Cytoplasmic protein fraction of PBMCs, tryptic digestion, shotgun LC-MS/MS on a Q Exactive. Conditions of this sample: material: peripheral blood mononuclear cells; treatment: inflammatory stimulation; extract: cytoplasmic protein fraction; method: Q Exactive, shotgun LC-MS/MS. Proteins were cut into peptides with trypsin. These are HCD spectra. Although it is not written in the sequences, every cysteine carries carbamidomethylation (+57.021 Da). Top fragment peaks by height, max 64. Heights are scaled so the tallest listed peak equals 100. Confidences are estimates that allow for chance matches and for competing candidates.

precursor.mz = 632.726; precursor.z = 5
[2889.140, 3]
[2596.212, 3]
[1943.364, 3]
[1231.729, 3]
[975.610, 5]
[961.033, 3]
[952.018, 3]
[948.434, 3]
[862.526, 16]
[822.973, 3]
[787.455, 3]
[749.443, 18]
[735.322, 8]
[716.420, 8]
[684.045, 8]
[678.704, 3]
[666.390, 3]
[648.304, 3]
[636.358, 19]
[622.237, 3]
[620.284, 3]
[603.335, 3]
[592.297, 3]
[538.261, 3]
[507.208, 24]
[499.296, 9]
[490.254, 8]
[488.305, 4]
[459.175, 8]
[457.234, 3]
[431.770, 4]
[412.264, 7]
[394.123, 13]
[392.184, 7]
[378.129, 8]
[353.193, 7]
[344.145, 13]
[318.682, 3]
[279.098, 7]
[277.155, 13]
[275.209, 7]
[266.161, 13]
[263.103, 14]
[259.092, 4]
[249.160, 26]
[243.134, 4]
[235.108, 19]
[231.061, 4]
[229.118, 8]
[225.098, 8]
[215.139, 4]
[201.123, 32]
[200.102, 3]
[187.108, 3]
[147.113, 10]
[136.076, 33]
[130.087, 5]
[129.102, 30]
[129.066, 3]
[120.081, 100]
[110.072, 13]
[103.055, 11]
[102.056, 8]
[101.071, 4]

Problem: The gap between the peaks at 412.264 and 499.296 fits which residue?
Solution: Gap 87.032: serine (S), residue mass 87.032.

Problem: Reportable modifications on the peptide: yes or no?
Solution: Negative.

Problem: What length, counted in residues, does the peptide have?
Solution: Peptide length = 27 residues.

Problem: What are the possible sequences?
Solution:
* LYDDIDFDIEEFAKDVGAQILLHSHKK (prob. 0.99)

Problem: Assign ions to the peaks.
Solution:
- 101.071: imm Q
- 102.056: imm E
- 110.072: imm H
- 120.081: imm F
- 129.066: GA internal
- 129.102: y1-H2O
- 130.087: y1-NH3
- 136.076: imm Y
- 147.113: y1
- 200.102: AQ internal
- 201.123: DI-CO internal
- 215.139: IE-CO internal
- 225.098: HS internal
- 229.118: DI internal
- 231.061: DD internal
- 235.108: DF-CO internal
- 243.134: IE internal
- 249.160: a2
- 259.092: EE internal
- 263.103: DF internal
- 266.161: HK internal
- 275.209: y2
- 277.155: b2
- 279.098: YD internal
- 318.682: y5++
- 344.145: DDI internal
- 353.193: SHK internal
- 378.129: DFD internal
- 392.184: b3
- 394.123: YDD internal
- 412.264: y3
- 431.770: y7++
- 459.175: DDID internal
- 488.305: y8++
- 490.254: HSHK internal
- 499.296: y4
- 507.208: b4
- 592.297: a5
- 620.284: b5
- 636.358: y5
- 684.045: y18+++
- 735.322: b6
- 749.443: y6
- 787.455: y14++
- 822.973: y15++
- 862.526: y7
- 952.018: y17-H2O++
- 961.033: y17++
- 975.610: y8
- 1231.729: y11